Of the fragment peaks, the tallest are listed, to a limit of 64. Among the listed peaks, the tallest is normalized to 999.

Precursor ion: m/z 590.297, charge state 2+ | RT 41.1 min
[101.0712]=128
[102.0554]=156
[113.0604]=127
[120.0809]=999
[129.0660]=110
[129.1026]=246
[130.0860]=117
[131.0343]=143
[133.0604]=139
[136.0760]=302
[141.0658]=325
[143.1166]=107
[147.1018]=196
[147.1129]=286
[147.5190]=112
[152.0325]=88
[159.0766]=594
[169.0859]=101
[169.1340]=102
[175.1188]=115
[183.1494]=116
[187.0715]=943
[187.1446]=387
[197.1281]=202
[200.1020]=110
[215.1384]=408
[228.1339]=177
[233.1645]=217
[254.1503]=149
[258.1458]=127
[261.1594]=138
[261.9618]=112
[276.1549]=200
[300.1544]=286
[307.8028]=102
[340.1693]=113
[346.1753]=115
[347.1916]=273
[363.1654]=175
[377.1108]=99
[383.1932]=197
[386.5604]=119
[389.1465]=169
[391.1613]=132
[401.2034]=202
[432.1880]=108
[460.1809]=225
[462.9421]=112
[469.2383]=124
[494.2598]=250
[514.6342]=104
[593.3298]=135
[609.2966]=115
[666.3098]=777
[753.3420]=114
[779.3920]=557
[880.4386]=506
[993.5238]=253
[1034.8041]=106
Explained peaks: 147.1129 y1 +K | 276.1549 y2 +E | 347.1916 y3 +A | 494.2598 y4 +F | 666.3098 y6 +GD | 779.3920 y7 +L | 880.4386 y8 +T | 993.5238 y9 +L | 187.0715 b2 +GE | 300.1544 b3 +L | 401.2034 b4 +T | 129.1026 y1-H2O | 130.0860 y1-NH3 | 258.1458 y2-H2O | 383.1932 b4-H2O | 159.0766 a2 | 187.1446 int LT-CO | 197.1281 int LT-H2O | 215.1384 int LT | 391.1613 int GDFA | 102.0554 imm E | 120.0809 imm F
Rank 1: GELTLGDFAEK
Reliability: confident
Formula: C52H82N12O19; Theoretical neutral mass: 1178.5819 Da; Share of listed intensity explained: 61%; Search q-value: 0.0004; Measured neutral mass: 1178.579 Da; Order not shown by the fragments: G1-E2, G6-D7

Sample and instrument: Proteins were digested with trypsin. Spectra were acquired by HCD fragmentation; the instrument was Q Exactive HF.